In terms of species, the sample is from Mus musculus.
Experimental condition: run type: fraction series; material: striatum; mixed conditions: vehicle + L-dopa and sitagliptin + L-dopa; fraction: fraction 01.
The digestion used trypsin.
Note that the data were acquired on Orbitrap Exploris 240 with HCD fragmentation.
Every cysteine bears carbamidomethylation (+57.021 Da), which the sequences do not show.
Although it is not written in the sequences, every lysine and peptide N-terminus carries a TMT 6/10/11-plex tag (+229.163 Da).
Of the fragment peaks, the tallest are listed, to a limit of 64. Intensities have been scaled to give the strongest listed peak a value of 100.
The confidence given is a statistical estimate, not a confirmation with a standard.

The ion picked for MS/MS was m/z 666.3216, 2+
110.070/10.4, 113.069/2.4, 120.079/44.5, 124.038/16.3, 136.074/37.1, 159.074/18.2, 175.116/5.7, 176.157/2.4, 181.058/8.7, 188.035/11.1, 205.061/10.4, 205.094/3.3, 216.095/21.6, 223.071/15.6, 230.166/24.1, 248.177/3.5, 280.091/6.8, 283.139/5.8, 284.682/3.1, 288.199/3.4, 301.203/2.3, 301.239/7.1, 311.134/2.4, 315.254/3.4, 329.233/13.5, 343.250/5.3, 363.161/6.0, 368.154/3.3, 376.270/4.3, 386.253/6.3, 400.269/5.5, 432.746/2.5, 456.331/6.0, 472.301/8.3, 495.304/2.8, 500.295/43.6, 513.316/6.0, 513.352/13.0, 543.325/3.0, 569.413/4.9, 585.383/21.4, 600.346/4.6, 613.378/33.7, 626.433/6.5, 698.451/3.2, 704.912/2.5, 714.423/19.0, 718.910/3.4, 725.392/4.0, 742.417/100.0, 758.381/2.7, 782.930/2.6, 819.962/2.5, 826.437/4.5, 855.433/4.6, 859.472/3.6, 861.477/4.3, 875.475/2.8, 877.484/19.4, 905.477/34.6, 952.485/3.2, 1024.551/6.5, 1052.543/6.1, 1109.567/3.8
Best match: VGNIEYFGM[Oxidation]G
How sure: 0.99
Formula: C57[13C]4H91N12[15N]O18S
Calculated mass: 1330.6430 Da
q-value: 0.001
Protein: Sodium/potassium-transporting ATPase subunit beta-1 (Atp1b1, P14094)
Position in protein: 225-234
Organism: Mus musculus
Specificity: one end was not made by the enzyme
Assigned peaks: 223.071 -> y2; 280.091 -> y3; 329.233 -> b1; 386.253 -> b2; 500.295 -> b3; 613.378 -> b4; 742.417 -> b5; 905.477 -> b6; 1052.543 -> b7; 1109.567 -> b8; 159.074 -> y2-CH4SO; 205.061 -> y2-H2O; 216.095 -> y3-CH4SO; 363.161 -> y4-CH4SO; 725.392 -> b5-NH3; 301.239 -> a1; 472.301 -> a3; 585.383 -> a4; 714.423 -> a5; 877.484 -> a6; 1024.551 -> a7; 205.094 -> int FG; 283.139 -> int YF-CO; 311.134 -> int YF; 368.154 -> int YFG; 120.079 -> F immonium; 136.074 -> Y immonium; 230.166 -> cleaved tag